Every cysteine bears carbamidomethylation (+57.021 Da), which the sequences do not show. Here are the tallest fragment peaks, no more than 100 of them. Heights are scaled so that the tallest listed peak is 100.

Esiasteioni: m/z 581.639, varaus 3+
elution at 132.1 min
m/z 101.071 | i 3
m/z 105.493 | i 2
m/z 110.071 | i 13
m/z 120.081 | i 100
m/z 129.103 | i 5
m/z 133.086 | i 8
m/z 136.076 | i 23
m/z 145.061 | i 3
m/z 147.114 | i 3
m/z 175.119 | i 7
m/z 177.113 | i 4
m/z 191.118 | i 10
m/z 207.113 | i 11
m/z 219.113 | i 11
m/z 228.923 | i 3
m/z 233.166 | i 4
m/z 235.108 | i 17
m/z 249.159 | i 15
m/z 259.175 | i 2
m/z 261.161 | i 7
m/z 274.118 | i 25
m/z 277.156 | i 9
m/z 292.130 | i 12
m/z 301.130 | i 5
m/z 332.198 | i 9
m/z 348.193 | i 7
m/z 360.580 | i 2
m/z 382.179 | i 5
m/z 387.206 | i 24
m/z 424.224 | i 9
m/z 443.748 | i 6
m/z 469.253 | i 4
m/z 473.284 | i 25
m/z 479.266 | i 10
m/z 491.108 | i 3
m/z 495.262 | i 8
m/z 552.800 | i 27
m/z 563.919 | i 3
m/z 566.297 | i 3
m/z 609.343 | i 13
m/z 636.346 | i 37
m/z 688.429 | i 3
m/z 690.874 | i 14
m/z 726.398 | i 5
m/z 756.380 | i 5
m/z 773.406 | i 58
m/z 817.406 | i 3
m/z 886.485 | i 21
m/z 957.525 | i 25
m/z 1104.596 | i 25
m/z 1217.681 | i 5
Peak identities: 175.119: y1 +R | 473.284: y5 | 636.346: y6 +Y | 773.406: y7 +H | 387.206: y7^2+ | 886.485: y8 +I | 443.748: y8^2+ | 957.525: y9 +A | 479.266: y9^2+ | 1104.596: y10 +F | 552.800: y10^2+ | 1217.681: y11 +L | 609.343: y11^2+ | 690.874: y12^2+ +Y | 726.398: y13^2+ +A | 145.061: b2 +GS | 292.130: b3 +F | 756.380: y7-17 | 274.118: b3-18 | 191.118: FA-28 internal | 207.113: SF-28 internal | 219.113: FA internal | 233.166: LF-28 internal | 235.108: SF internal | 249.159: YL-28 internal | 261.161: LF internal | 277.156: YL internal | 301.130: HY internal | 332.198: LFA internal | 348.193: AYL internal | 382.179: FAY internal | 424.224: YLF internal | 469.253: FAIH internal | 495.262: FAYL internal | 110.071: H immonium | 120.081: F immonium | 136.076: Y immonium
Best match: GSFAYLFAIHYGGAIR (prob. 0.99)
PTMs: none
Calculated monoisotopic mass: 1741.8940 Da
Share of listed intensity explained: 93%
Neutral mass: 1741.895 Da

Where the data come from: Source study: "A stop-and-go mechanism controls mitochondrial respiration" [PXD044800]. The biological material was derived from Saccharomyces cerevisiae. Sample details: material: mitochondria. Digestion enzyme: trypsin. The data come from Orbitrap Exploris 480.